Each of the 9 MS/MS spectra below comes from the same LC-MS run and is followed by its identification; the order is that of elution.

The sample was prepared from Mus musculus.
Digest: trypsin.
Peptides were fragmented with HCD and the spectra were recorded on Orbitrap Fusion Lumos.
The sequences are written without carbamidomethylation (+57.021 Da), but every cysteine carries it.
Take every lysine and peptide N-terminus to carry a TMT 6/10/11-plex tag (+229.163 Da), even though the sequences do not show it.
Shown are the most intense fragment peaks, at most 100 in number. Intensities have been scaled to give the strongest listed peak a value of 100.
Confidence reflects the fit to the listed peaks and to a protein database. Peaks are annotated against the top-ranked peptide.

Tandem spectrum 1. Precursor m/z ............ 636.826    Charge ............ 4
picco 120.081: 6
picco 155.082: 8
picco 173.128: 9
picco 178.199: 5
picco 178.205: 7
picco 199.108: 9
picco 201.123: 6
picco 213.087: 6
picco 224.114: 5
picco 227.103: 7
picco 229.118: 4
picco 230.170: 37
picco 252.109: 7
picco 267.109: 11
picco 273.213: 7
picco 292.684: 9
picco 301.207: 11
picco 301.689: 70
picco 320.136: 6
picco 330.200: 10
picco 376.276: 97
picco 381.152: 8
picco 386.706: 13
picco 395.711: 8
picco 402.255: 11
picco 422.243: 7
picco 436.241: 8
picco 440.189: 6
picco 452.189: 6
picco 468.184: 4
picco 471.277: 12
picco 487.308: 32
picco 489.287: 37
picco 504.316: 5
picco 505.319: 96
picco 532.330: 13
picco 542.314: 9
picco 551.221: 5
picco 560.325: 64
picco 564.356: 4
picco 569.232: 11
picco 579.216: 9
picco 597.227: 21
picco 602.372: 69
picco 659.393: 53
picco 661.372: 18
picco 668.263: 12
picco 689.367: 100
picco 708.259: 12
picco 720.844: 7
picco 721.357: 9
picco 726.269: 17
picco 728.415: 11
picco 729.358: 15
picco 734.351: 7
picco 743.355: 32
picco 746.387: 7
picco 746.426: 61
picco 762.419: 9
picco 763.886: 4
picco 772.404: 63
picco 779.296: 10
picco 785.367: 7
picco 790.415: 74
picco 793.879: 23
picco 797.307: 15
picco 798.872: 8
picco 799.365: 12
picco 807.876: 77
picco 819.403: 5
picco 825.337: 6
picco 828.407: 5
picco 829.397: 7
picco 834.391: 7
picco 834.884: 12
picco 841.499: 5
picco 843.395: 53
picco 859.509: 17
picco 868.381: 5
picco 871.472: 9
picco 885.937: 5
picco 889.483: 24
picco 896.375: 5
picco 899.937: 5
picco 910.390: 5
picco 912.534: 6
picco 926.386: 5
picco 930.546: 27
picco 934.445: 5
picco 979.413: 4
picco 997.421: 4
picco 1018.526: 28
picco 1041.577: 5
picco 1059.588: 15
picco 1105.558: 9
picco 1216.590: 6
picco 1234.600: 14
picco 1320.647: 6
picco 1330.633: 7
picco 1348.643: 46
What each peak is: 376.276 [y1 +K]; 505.319 [y2 +E]; 602.372 [y3 +P]; 301.689 [y3++]; 659.393 [y4 +G]; 330.200 [y4++]; 746.426 [y5 +S]; 859.509 [y6 +L]; 930.546 [y7 +A]; 1059.588 [y8 +E]; 763.886 [y12++]; 828.407 [y13++ +E]; 301.207 [b1 +A]; 402.255 [b2 +T]; 489.287 [b3 +S]; 560.325 [b4 +A]; 689.367 [b5 +E]; 790.415 [b6 +T]; 889.483 [b7 +V]; 1018.526 [b8 +E]; 1105.558 [b9 +S]; 1234.600 [b10 +E]; 1348.643 [b11 +N]; 743.355 [b12++ +H]; 807.876 [b13++ +E]; 843.395 [b14++ +A]; 899.937 [b15++ +L]; 487.308 [y2-H2O]; 292.684 [y3-H2O++]; 728.415 [y5-H2O]; 841.499 [y6-H2O]; 912.534 [y7-H2O]; 1041.577 [y8-H2O]; 819.403 [y13-H2O++]; 471.277 [b3-H2O]; 542.314 [b4-H2O]; 772.404 [b6-H2O]; 871.472 [b7-H2O]; 1216.590 [b10-H2O]; 1330.633 [b11-H2O]; 734.351 [b12-H2O++]; 798.872 [b13-H2O++]; 799.365 [b13-NH3++]; 834.391 [b14-H2O++]; 834.884 [b14-NH3++]; 934.445 [b16-H2O++]; 273.213 [a1]; 532.330 [a4]; 661.372 [a5]; 762.419 [a6]; 1320.647 [a11]; 155.082 [internal GP]; 173.128 [internal TV-CO]; 199.108 [internal PE-CO]; 201.123 [internal TV]; 224.114 [internal NH-CO]; 227.103 [internal PE]; 229.118 [internal VE]; 252.109 [internal NH]; 267.109 [internal HE]; 381.152 [internal ENH]; 452.189 [internal NHEA]; 468.184 [internal SENH]; 230.170 [whole tag]
Sequence: ATSAETVESENHEALSGPEK
Est. probability: 99%
Also possible: nothing close
Explained intensity: 83%
Organism: Mus musculus
Neutral mass: 2543.275 Da

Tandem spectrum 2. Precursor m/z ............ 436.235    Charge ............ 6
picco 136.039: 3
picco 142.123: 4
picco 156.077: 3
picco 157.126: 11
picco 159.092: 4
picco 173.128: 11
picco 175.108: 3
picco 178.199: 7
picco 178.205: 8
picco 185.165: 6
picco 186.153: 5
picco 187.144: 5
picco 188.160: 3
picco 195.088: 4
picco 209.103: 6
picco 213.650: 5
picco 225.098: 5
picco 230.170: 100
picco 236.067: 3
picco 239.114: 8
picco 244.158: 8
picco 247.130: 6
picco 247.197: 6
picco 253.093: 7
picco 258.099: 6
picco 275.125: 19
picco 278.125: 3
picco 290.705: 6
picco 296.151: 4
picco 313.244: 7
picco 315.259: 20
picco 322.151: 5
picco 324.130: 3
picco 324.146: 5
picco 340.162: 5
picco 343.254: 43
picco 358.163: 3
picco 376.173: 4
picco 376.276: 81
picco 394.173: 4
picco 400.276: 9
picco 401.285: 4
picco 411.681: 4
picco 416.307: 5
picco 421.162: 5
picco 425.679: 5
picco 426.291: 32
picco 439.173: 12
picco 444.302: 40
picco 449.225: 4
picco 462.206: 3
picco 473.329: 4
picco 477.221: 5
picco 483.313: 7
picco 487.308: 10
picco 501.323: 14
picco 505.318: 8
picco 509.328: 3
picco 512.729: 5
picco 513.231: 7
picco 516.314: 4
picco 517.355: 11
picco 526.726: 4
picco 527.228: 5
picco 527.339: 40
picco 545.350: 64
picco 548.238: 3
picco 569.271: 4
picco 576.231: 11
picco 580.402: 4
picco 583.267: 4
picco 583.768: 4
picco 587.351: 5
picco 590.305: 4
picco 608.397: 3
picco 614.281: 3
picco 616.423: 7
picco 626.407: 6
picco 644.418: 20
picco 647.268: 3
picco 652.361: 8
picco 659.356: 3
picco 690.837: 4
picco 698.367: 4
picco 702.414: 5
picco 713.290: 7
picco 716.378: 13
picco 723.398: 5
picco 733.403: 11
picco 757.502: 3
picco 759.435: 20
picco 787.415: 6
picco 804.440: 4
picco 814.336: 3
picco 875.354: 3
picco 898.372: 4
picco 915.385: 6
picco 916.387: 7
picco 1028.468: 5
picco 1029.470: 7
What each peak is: 376.276 [y1 +K]; 505.318 [y2 +E]; 733.403 [y5 +GGN]; 804.440 [y6 +A]; 343.254 [b1 +L]; 444.302 [b2 +T]; 545.350 [b3 +T]; 644.418 [b4 +V]; 757.502 [b5 +L]; 487.308 [y2-H2O]; 244.158 [y2-H2O++]; 659.356 [y4-NH3]; 716.378 [y5-NH3]; 787.415 [y6-NH3]; 426.291 [b2-H2O]; 527.339 [b3-H2O]; 626.407 [b4-H2O]; 315.259 [a1]; 416.307 [a2]; 517.355 [a3]; 616.423 [a4]; 209.103 [internal HA]; 225.098 [internal DH-CO]; 239.114 [internal TH]; 247.130 [internal HH-CO]; 253.093 [internal DH]; 275.125 [internal HH]; 296.151 [internal HW-CO]; 322.151 [internal TTH-H2O]; 324.130 [internal DHA]; 324.146 [internal HW]; 340.162 [internal TTH]; 358.163 [internal THH-H2O]; 376.173 [internal THH]; 439.173 [internal HWD]; 477.221 [internal TTHH]; 513.231 [internal THHH]; 576.231 [internal HHWD]; 159.092 [immonium W]; 230.170 [whole tag]
Sequence: LTTVLTTHHHWDHAGGNEK
Est. probability: 99%
Also possible: nothing close
Explained intensity: 68%
Organism: Mus musculus
Neutral mass: 2611.366 Da

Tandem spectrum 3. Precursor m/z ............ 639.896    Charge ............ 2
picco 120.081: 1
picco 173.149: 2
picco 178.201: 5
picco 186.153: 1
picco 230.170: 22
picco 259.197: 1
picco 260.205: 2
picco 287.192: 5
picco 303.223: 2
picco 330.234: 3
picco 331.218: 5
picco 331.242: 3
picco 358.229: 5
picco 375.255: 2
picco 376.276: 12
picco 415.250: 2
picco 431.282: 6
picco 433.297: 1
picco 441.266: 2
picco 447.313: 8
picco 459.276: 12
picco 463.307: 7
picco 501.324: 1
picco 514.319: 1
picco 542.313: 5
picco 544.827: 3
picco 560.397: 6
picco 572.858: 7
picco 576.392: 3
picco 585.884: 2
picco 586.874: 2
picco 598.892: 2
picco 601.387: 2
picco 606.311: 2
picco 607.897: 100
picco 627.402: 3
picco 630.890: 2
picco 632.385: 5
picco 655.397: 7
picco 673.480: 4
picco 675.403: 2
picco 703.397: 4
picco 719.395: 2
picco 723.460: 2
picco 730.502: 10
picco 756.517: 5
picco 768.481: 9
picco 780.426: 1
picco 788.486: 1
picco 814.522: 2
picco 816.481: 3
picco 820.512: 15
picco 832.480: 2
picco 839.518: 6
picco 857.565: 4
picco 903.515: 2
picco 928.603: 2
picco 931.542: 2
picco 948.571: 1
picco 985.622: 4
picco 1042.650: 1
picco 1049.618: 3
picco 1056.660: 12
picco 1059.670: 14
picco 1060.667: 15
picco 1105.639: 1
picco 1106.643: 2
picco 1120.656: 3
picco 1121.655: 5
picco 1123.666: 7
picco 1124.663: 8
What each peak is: 376.276 [y1 +K]; 463.307 [y2 +S]; 576.392 [y3 +I]; 723.460 [y4 +F]; 820.512 [y5 +P]; 948.571 [y6 +Q]; 331.218 [b1 +T]; 459.276 [b2 +Q]; 703.397 [b4 +PF]; 816.481 [b5 +I]; 903.515 [b6 +S]; 931.542 [y6-NH3]; 441.266 [b2-H2O]; 303.223 [a1]; 431.282 [a2]; 675.403 [a4]; 788.486 [a5]; 630.890 [p-H2O++]; 120.081 [immonium F]; 230.170 [whole tag]
Sequence: TQPFISK
Est. probability: 99%
Also possible: nothing close
Explained intensity: 26%
Neutral mass: 1277.777 Da

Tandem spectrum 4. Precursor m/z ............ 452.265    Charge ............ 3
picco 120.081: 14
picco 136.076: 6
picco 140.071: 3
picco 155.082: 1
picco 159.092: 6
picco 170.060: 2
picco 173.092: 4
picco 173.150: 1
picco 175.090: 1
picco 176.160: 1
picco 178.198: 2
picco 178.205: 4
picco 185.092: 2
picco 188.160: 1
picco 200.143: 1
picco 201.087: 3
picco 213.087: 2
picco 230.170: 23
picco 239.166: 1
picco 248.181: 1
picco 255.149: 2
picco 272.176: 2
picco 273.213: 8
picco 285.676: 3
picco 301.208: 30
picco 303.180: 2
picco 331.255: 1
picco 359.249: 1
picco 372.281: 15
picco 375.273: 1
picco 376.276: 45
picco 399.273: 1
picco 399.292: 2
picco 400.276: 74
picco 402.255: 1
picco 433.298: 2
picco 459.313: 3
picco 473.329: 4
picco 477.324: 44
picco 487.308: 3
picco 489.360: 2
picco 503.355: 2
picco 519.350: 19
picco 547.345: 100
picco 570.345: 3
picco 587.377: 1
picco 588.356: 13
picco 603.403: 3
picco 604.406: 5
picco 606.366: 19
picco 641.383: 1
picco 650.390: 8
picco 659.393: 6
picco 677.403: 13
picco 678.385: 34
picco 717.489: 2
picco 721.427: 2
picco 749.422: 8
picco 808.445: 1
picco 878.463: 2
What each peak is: 376.276 [y1 +K]; 477.324 [y2 +T]; 239.166 [y2++]; 606.366 [y3 +E]; 677.403 [y4 +A]; 808.445 [y5 +M]; 301.208 [b1 +A]; 400.276 [b2 +V]; 547.345 [b3 +F]; 678.385 [b4 +M]; 749.422 [b5 +A]; 878.463 [b6 +E]; 359.249 [y1-NH3]; 459.313 [y2-H2O]; 588.356 [y3-H2O]; 659.393 [y4-H2O]; 273.213 [a1]; 372.281 [a2]; 519.350 [a3]; 650.390 [a4]; 721.427 [a5]; 173.092 [internal AE-CO]; 201.087 [internal AE]; 120.081 [immonium F]; 230.170 [whole tag]
Sequence: AVFMAETK
Est. probability: 99%
Also possible: nothing close
Explained intensity: 86%
Organism: Mus musculus
Neutral mass: 1353.773 Da

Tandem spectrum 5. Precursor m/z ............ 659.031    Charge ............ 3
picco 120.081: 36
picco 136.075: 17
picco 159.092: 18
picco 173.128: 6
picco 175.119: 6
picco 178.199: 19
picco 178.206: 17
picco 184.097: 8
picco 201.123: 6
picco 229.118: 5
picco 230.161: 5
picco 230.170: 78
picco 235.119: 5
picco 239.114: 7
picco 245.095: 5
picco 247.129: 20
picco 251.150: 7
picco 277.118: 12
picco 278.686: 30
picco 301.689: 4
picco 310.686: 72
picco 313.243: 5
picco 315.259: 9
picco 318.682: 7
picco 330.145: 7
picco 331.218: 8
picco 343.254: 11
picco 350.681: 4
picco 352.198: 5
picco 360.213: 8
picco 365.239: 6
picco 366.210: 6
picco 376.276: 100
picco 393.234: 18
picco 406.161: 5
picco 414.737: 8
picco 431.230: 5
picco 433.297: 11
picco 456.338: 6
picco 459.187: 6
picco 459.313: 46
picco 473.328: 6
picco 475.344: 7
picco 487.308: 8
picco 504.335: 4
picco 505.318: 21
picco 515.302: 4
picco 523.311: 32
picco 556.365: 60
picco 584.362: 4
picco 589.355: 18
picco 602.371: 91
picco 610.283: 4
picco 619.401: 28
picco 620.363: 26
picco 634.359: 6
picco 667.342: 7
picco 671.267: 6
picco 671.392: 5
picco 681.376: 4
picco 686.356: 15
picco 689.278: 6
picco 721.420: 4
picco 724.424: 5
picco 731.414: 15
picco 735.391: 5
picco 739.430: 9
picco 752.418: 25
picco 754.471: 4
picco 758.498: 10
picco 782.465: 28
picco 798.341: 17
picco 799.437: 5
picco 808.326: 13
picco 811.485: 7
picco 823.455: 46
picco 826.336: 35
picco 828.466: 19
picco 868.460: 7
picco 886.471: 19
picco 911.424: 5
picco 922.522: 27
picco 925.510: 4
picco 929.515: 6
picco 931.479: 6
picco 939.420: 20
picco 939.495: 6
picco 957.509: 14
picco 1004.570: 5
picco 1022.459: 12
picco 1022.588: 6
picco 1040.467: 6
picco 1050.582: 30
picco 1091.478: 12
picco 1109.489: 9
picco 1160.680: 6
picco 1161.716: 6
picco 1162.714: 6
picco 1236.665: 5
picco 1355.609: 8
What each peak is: 376.276 [y1 +K]; 505.318 [y2 +E]; 602.371 [y3 +P]; 301.689 [y3++]; 739.430 [y4 +H]; 925.510 [y5 +W]; 393.234 [b1 +Y]; 589.355 [b3 +PV]; 752.418 [b4 +Y]; 823.455 [b5 +A]; 922.522 [b6 +V]; 1050.582 [b7 +Q]; 1236.665 [b8 +W]; 487.308 [y2-H2O]; 584.362 [y3-H2O]; 721.420 [y4-H2O]; 365.239 [a1]; 724.424 [a4]; 1022.588 [a7]; 431.230 [internal PVYA]; 136.075 [immonium Y]; 159.092 [immonium W]; 230.170 [whole tag]
Sequence: YPVYAVQWHPEK
Est. probability: 99%
Also possible: nothing close
Explained intensity: 37%
Organism: Mus musculus
Neutral mass: 1974.071 Da

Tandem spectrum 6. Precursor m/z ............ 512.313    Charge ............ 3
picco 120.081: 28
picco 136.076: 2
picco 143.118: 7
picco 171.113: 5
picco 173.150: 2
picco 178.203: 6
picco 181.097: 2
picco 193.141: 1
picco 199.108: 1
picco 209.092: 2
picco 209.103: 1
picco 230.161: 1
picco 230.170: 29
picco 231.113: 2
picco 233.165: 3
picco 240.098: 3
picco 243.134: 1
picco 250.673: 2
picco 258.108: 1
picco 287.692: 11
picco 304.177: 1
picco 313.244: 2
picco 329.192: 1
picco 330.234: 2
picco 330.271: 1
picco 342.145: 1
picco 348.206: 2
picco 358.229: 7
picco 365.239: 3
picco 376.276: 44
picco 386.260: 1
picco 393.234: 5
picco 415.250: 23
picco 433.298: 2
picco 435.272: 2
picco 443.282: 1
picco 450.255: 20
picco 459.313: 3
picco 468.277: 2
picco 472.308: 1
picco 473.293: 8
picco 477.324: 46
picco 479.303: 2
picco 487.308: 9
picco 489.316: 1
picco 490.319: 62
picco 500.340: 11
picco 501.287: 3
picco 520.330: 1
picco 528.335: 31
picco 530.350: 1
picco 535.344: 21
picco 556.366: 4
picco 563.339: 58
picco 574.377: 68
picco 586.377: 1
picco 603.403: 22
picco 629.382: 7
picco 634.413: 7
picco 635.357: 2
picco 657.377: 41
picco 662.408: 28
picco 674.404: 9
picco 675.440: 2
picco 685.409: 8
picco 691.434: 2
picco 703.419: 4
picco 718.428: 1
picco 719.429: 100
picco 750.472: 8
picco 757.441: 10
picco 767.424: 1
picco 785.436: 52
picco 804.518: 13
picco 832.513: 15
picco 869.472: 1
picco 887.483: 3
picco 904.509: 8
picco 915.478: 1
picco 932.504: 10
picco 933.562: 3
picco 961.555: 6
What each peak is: 376.276 [y1 +K]; 477.324 [y2 +T]; 574.377 [y3 +P]; 287.692 [y3++]; 703.419 [y4 +E]; 393.234 [b1 +Y]; 450.255 [b2 +G]; 563.339 [b3 +L]; 662.408 [b4 +V]; 719.429 [b5 +G]; 832.513 [b6 +L]; 961.555 [b7 +E]; 459.313 [y2-H2O]; 230.161 [y2-H2O++]; 556.366 [y3-H2O]; 685.409 [y4-H2O]; 365.239 [a1]; 535.344 [a3]; 634.413 [a4]; 691.434 [a5]; 804.518 [a6]; 933.562 [a7]; 143.118 [internal GL-CO]; 171.113 [internal GL]; 181.097 [internal PT-H2O]; 199.108 [internal PT]; 243.134 [internal LE]; 136.076 [immonium Y]; 230.170 [whole tag]
Sequence: YGLVGLEPTK
Est. probability: 99%
Also possible: nothing close
Explained intensity: 56%
Organism: Mus musculus
Neutral mass: 1533.917 Da

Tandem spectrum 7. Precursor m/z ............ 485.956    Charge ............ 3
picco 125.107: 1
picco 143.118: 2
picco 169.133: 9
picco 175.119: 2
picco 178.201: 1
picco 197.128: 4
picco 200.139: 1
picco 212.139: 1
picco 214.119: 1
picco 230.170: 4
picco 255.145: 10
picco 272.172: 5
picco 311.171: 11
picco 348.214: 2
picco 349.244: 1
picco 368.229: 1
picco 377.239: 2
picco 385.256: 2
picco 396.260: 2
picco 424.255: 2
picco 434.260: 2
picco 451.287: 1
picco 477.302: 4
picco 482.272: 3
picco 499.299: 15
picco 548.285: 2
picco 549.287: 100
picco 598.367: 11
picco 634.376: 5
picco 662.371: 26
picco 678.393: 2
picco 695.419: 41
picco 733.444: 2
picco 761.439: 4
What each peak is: 175.119 [y1 +R]; 272.172 [y2 +P]; 385.256 [y3 +L]; 499.299 [y4 +N]; 598.367 [y5 +V]; 695.419 [y6 +P]; 348.214 [y6++]; 377.239 [b1 +F]; 434.260 [b2 +G]; 549.287 [b3 +D]; 662.371 [b4 +I]; 761.439 [b5 +V]; 255.145 [y2-NH3]; 368.229 [y3-NH3]; 482.272 [y4-NH3]; 678.393 [y6-NH3]; 349.244 [a1]; 634.376 [a4]; 733.444 [a5]; 169.133 [internal VP-CO]; 197.128 [internal VP]; 214.119 [internal VN]; 311.171 [internal PVN]; 424.255 [internal PVNL]; 230.170 [whole tag]
Sequence: FGDIVPVNLPR
Est. probability: 99%
Also possible: nothing close
Explained intensity: 94%
Organism: Mus musculus
Neutral mass: 1454.846 Da

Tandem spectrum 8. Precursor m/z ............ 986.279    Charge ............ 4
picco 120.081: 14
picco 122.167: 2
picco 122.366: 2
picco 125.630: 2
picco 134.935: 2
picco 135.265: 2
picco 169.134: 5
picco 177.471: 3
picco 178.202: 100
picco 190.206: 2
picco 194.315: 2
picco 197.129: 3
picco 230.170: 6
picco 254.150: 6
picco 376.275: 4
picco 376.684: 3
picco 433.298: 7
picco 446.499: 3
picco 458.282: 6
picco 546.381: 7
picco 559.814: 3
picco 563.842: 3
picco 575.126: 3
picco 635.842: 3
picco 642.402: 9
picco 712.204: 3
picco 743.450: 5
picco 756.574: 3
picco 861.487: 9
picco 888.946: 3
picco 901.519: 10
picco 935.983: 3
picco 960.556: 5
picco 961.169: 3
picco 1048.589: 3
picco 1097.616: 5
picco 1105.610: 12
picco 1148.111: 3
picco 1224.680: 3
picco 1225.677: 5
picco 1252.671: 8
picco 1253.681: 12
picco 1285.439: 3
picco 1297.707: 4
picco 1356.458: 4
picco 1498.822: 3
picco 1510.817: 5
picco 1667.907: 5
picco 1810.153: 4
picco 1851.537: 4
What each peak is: 376.275 [y1 +K]; 433.298 [y2 +G]; 546.381 [y3 +L]; 861.487 [y6 +AED]; 960.556 [y7 +V]; 1097.616 [y8 +H]; 1225.677 [y9 +Q]; 1510.817 [y12 +DVA]; 1148.111 [y20++]; 458.282 [b2 +LD]; 642.402 [b4 +AL]; 743.450 [b5 +T]; 901.519 [b7 +TG]; 1048.589 [b8 +F]; 1105.610 [b9 +G]; 1252.671 [b10 +F]; 1224.680 [a10]; 254.150 [internal PVG]; 120.081 [immonium F]; 230.170 [whole tag]
Sequence: LDALTTGFGFPVGAATLADEVGVDVAQHVAEDLGK
Est. probability: 90%
Also possible: nothing close
Explained intensity: 40%
Organism: Mus musculus
Neutral mass: 3941.087 Da

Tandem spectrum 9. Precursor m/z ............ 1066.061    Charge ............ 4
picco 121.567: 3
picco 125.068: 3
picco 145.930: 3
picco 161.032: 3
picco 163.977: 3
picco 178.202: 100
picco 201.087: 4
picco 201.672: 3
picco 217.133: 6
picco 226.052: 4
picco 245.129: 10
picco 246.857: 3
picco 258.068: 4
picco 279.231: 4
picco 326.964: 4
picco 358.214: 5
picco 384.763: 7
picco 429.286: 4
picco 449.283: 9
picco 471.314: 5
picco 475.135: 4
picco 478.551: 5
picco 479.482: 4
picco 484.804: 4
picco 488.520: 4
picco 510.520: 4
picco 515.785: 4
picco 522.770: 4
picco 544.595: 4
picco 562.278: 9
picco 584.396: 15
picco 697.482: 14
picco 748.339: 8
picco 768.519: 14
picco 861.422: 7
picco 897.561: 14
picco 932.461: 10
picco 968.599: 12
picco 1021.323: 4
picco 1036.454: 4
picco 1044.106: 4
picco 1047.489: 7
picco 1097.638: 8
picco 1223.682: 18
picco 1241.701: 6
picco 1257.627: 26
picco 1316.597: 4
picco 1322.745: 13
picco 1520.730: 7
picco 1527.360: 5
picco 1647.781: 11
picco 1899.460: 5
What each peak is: 562.278 [y4]; 748.339 [y6 +AD]; 861.422 [y7 +I]; 932.461 [y8 +A]; 1047.489 [y9 +D]; 1257.627 [y11 +PL]; 1647.781 [y15]; 471.314 [b2 +QI]; 584.396 [b3 +I]; 697.482 [b4 +L]; 768.519 [b5 +A]; 897.561 [b6 +E]; 968.599 [b7 +A]; 1097.638 [b8 +E]; 1241.701 [b10 +GS]; 1223.682 [b10-H2O]; 1322.745 [b11-H2O]; 201.087 [internal AE]; 217.133 [internal PF-CO]; 245.129 [internal PF]; 358.214 [internal PFL]
Sequence: QIILAEAEGSVPFLVSATSGTTVLGAFDPLDAIADVCQR
Est. probability: 90%
Also possible: nothing close
Explained intensity: 49%
Organism: Mus musculus
Neutral mass: 4260.215 Da